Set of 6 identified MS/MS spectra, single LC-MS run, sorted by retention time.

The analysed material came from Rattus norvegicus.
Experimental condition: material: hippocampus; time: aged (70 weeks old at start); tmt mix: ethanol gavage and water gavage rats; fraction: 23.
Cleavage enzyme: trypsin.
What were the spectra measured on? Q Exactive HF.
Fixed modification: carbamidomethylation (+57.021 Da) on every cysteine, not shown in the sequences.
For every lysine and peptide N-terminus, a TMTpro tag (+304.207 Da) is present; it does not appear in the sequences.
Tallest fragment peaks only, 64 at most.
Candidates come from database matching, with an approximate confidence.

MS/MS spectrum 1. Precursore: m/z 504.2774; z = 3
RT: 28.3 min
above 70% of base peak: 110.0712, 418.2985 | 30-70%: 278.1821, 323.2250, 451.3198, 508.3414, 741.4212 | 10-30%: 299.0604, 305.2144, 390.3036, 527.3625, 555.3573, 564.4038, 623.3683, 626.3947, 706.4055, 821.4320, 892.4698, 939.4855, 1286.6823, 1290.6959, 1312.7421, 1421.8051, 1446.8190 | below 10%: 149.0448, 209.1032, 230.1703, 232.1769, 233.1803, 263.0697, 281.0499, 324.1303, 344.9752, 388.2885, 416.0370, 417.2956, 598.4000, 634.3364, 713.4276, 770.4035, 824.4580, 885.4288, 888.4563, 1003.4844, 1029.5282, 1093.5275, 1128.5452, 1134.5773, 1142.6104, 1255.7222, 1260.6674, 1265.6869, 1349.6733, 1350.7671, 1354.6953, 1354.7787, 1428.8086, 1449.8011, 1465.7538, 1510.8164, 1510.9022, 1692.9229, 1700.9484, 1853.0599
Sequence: IHADM[Oxidation]DGK
How sure: confident
PTMs: oxidation on M5 | Formula: C52[13C]14H109N13[15N]4O20S | Bond coverage: 7 of 7
Identified fragments: 110.0712 (immonium H) | 418.2985 (b1) | 741.4212 (b4) | 278.1821 (b2²⁺) | 508.3414 (y2) | 451.3198 (y1) | 623.3683 (y3) | 555.3573 (b2) | 821.4320 (y5-CH4SO) | 305.2144 (cleaved tag) | 527.3625 (a2) | 706.4055 (y4-CH4SO) | 390.3036 (a1) | 939.4855 (b6-CH4SO) | 892.4698 (y6-CH4SO) | 626.3947 (b3) | 1029.5282 (y7-CH4SO) | 1510.8164 (prec) | 824.4580 (b5-CH4SO) | 1093.5275 (y7) | 713.4276 (a4) | 770.4035 (y4) | 1003.4844 (b6) | 324.1303 (HAD internal) | 209.1032 (HA internal) | 598.4000 (a3) | 888.4563 (b5) | 885.4288 (y5) | 263.0697 (DM[Oxidation] internal)

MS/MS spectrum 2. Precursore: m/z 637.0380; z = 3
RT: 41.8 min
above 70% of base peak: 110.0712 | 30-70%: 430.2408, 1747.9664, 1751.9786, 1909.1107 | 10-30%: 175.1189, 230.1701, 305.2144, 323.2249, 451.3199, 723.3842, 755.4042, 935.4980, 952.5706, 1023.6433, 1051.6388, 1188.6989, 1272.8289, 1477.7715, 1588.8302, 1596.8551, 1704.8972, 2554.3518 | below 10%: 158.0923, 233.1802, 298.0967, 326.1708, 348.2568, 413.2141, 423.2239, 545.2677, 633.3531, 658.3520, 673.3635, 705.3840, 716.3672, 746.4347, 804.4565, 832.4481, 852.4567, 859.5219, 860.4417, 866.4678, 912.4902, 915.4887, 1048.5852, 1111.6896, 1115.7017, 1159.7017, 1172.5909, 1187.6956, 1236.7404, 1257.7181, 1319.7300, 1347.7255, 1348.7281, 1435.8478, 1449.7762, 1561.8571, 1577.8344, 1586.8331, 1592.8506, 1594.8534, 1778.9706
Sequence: KQELEAQVAER
How sure: fairly confident
PTMs: only the fixed ones | Formula: C70[13C]14H143N19[15N]4O26 | Bond coverage: 5 of 10
Identified fragments: 1909.1107 (prec) | 175.1189 (y1) | 305.2144 (cleaved tag) | 1435.8478 (b7) | 1172.5909 (y10) | 1236.7404 (b5) | 673.3635 (y6) | 915.4887 (y8) | 158.0923 (y1-NH3)
Likely interfering peptide: TTESHLMVTSQTLR (3+), giving 705.3840 (y6) | 723.3842 (b4) | 804.4565 (y7) | 860.4417 (b5) | 935.4980 (y8) | 1048.5852 (y9)

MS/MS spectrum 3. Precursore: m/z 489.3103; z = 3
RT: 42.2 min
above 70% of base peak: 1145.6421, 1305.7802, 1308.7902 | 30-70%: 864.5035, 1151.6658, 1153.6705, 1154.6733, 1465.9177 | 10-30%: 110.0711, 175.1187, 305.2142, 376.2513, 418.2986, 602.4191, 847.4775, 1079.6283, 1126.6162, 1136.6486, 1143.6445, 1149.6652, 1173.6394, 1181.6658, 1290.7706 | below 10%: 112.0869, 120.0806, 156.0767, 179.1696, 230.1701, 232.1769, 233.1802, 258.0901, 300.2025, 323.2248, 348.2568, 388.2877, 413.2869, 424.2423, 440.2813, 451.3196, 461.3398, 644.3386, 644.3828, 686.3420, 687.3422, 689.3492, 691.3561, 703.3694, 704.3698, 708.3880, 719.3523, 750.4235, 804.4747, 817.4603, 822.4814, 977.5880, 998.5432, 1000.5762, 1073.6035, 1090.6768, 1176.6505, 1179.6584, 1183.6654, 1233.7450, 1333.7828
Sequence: ALIPCKR
How sure: fairly confident
PTMs: only the fixed ones | Formula: C53[13C]14H118N14[15N]4O15S | Bond coverage: 4 of 6
Identified fragments: 1465.9177 (prec) | 864.5035 (y4) | 376.2513 (b1) | 847.4775 (y4-NH3) | 175.1187 (y1) | 602.4191 (b3) | 305.2142 (cleaved tag) | 1090.6768 (y6) | 977.5880 (y5) | 348.2568 (a1) | 424.2423 (y4-NH3²⁺) | 461.3398 (a2) | 750.4235 (y3-NH3) | 112.0869 (immonium R-NH3)

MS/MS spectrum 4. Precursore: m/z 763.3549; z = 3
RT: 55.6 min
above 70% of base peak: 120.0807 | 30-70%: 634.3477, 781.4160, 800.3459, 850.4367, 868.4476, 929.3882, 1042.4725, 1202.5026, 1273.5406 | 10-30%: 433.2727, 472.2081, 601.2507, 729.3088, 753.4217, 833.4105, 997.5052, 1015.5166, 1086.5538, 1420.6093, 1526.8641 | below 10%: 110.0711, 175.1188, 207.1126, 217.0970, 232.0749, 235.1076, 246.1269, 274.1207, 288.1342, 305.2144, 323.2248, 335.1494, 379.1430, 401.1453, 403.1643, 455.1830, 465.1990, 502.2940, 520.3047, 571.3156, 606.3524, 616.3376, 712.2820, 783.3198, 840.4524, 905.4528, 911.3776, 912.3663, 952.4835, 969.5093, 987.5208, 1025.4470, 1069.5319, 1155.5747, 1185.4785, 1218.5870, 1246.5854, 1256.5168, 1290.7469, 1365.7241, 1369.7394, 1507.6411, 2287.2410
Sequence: QSNFSFACLEAQEHCR
How sure: confident
PTMs: only the fixed ones | Formula: C90[13C]7H147N27[15N]2O31S2 | Bond coverage: 15 of 15
Identified fragments: 120.0807 (immonium F) | 850.4367 (b5-H2O) | 929.3882 (y7) | 868.4476 (b5) | 634.3477 (b3) | 800.3459 (y6) | 1202.5026 (y9) | 781.4160 (b4) | 1042.4725 (y8) | 1273.5406 (y10) | 1086.5538 (b7) | 433.2727 (b1) | 729.3088 (y5) | 1015.5166 (b6) | 472.2081 (y3) | 997.5052 (b6-H2O) | 1420.6093 (y11) | 601.2507 (y4) | 753.4217 (a4) | 335.1494 (y2) | 520.3047 (b2) | 1185.4785 (y9-NH3) | 1507.6411 (y12) | 616.3376 (b3-H2O) | 712.2820 (y5-NH3) | 1246.5854 (b8) | 246.1269 (CL-CO internal) | 912.3663 (y7-NH3) | 175.1188 (y1) | 987.5208 (a6) | 455.1830 (y3-NH3) | 110.0711 (immonium H) | 840.4524 (a5) | 783.3198 (y6-NH3) | 911.3776 (y7-H2O) | 232.0749 (AC internal) | 235.1076 (FS internal) | 207.1126 (FS-CO internal) | 1025.4470 (y8-NH3) | 1256.5168 (y10-NH3) | 502.2940 (b2-H2O) | 403.1643 (CLE internal) | 305.2144 (cleaved tag) | 217.0970 (FS-H2O internal) | 606.3524 (a3) | 1069.5319 (b7-NH3) | 274.1207 (CL internal) | 379.1430 (FAC internal) | 465.1990 (y7²⁺) | 1218.5870 (a8)

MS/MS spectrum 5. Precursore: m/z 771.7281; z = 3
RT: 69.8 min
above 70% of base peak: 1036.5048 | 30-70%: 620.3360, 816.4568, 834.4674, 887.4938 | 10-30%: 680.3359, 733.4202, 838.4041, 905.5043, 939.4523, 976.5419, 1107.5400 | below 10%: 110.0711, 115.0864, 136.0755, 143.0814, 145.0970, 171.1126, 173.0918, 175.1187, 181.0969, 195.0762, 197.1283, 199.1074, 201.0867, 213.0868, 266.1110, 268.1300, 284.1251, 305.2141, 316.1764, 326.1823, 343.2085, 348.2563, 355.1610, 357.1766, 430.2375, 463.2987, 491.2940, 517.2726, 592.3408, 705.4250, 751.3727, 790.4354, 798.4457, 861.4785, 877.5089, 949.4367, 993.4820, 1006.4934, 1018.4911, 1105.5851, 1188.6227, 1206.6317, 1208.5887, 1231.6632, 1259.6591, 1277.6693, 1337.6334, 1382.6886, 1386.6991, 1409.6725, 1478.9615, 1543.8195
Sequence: WEITAAETAPTSAYSSPAR
How sure: confident
PTMs: only the fixed ones | Formula: C96[13C]7H158N24[15N]2O34 | Bond coverage: 17 of 18
Identified fragments: 1036.5048 (y10) | 816.4568 (b4-H2O) | 834.4674 (b4) | 620.3360 (b2) | 887.4938 (b5-H2O) | 905.5043 (b5) | 733.4202 (b3) | 976.5419 (b6) | 838.4041 (y8) | 1107.5400 (y11) | 939.4523 (y9) | 680.3359 (y6) | 1208.5887 (y12) | 1018.4911 (y10-H2O) | 751.3727 (y7) | 491.2940 (b1) | 1105.5851 (b7) | 517.2726 (y5) | 1188.6227 (b8-H2O) | 1337.6334 (y13) | 326.1823 (y3-NH3) | 201.0867 (AE internal) | 1206.6317 (b8) | 173.0918 (TA internal) | 171.1126 (PT-CO internal) | 175.1187 (y1) | 1259.6591 (b9-H2O) | 343.2085 (y3) | 199.1074 (PT internal) | 705.4250 (a3) | 143.0814 (AA internal) | 430.2375 (y4) | 357.1766 (APTS internal) | 877.5089 (a5) | 305.2141 (cleaved tag) | 145.0970 (TA-CO internal) | 115.0864 (AA-CO internal) | 1277.6693 (b9) | 592.3408 (a2) | 136.0755 (immonium Y) | 181.0969 (PT-H2O internal) | 463.2987 (a1)

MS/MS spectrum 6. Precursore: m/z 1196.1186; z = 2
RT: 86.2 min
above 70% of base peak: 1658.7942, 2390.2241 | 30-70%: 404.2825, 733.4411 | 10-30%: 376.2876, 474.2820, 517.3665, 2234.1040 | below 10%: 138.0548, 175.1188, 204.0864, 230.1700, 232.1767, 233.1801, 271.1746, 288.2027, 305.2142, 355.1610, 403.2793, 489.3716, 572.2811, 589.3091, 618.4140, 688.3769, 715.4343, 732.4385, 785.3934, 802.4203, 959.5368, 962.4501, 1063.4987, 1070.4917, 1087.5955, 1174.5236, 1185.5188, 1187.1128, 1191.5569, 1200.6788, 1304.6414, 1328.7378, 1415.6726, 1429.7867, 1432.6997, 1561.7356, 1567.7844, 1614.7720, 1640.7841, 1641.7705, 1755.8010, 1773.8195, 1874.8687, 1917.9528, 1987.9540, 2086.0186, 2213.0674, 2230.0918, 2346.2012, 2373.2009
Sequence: VITDPEQLQTCNVDWLR
How sure: confident
PTMs: only the fixed ones | Formula: C98[13C]7H168N26[15N]2O33S | Bond coverage: 16 of 16
Identified fragments: 1658.7942 (y13) | 733.4411 (b4) | 404.2825 (b1) | 474.2820 (y3) | 517.3665 (b2) | 376.2876 (a1) | 1987.9540 (y16) | 1874.8687 (y15) | 1432.6997 (y11) | 175.1188 (y1) | 1191.5569 (y9) | 618.4140 (b3) | 1304.6414 (y10) | 1063.4987 (y8) | 305.2142 (cleaved tag) | 1773.8195 (y14) | 1087.5955 (b7) | 1641.7705 (y13-NH3) | 1200.6788 (b8) | 959.5368 (b6) | 1187.1128 (prec-H2O²⁺) | 962.4501 (y7) | 589.3091 (y4) | 1328.7378 (b9) | 802.4203 (y6) | 1755.8010 (y14-H2O) | 1640.7841 (y13-H2O) | 1561.7356 (y12) | 688.3769 (y5) | 1415.6726 (y11-NH3) | 1917.9528 (b14) | 489.3716 (a2) | 715.4343 (b4-H2O) | 355.1610 (PEQ internal) | 785.3934 (y6-NH3) | 1174.5236 (y9-NH3) | 288.2027 (y2) | 271.1746 (y2-NH3) | 572.2811 (y4-NH3) | 1429.7867 (b10) | 2086.0186 (b15-H2O)